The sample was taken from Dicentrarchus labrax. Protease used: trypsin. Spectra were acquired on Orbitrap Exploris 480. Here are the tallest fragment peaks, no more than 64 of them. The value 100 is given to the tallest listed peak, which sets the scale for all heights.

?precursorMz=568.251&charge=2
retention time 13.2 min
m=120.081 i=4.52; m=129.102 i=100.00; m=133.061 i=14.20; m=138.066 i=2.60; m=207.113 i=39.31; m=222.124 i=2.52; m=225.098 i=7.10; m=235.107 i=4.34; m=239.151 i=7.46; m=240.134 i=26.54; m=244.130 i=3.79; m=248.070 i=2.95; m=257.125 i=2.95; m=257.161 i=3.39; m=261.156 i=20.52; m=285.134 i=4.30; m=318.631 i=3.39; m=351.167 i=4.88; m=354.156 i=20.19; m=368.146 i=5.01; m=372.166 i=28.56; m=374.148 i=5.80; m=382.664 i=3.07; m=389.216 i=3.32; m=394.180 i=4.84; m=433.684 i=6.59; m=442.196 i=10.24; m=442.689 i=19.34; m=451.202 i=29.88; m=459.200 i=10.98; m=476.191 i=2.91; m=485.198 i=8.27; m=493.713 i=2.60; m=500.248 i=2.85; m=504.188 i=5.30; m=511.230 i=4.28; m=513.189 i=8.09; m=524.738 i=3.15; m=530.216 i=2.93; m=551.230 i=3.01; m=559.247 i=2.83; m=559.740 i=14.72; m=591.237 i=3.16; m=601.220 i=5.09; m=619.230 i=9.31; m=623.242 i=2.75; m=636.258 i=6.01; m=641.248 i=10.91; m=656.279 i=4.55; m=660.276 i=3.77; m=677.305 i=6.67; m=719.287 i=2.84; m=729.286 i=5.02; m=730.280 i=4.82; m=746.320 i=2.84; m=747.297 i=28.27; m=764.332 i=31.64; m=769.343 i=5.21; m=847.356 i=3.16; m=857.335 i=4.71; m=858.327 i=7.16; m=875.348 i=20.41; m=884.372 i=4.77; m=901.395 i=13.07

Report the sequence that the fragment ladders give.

The precursor ion (m/z 568.251, charge 2+) has a neutral mass of 1134.487 Da.

Here is the y series, read from the C-terminus and starting from water plus a proton (19.018):
y1 133.061: +114.043 = N
y2 261.156: +128.095 = K
y3 389.216: +128.060 = Q
y5 677.305: +288.089 = a gap that could be C(+57.02) + Q
y6 764.332: +87.027 = S
y7 901.395: +137.063 = H
Whole peptide (MH+) minus the last y ion: 234.10 = a gap that could be A + Y, or F + S, or H + P

b series, reading in from the N-terminus, initial value a proton (1.007):
b2 235.107: +234.100 = a gap that could be A + Y, or F + S, or H + P
b3 372.166: +137.059 = H
b4 459.200: +87.034 = S
b5 619.230: +160.030 = C(+57.02)
b7 875.348: +256.118 = a mass that would fit Q + Q
Whole peptide (MH+, less water) minus the last b ion: 242.14 = a gap that could be E + L/I, or K + N

Given the precursor mass, the b ion at 619.230 and the y ion at 389.216 break bonds that are 128.06 apart: Q

Partial sequence: [gap 234.100]HSC[Carbamidomethyl]QQKN.

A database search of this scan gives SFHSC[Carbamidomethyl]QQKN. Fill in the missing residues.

- SF: calculated 234.100, observed 234.100
Whole peptide: calculated 1134.488 Da, measured 1134.487.

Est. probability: 0.99
Fragment assignments: a2 = 207.113, y6 = 764.332, y7^2 = 451.202, b3 = 372.166, y2 = 261.156, b7 = 875.348, b3-H2O = 354.156, y7-NH3^2 = 442.689, precursor-NH3^2 = 559.740, y1 = 133.061, y7 = 901.395, b4 = 459.200, y7-H2O^2 = 442.196, b5 = 619.230, internal HSC[Carbamidomethyl]Q = 513.189, b7-NH3 = 858.327, internal HS = 225.098, y5 = 677.305, b6^2 = 374.148, internal SC[Carbamidomethyl]QQ = 504.188, b5-H2O = 601.220, y7-NH3 = 884.372, b7-H2O = 857.335, imm. F = 120.081, b2 = 235.107, internal FH = 285.134, y2-NH3 = 244.130, y5-NH3 = 660.276, internal QK = 257.161, y3 = 389.216, a7 = 847.356, a5 = 591.237, y8^2 = 524.738, internal SC[Carbamidomethyl] = 248.070, internal QQ = 257.125, y4-NH3 = 500.248, y6-H2O = 746.320, precursor-H2O^2 = 559.247, b8-NH3^2 = 493.713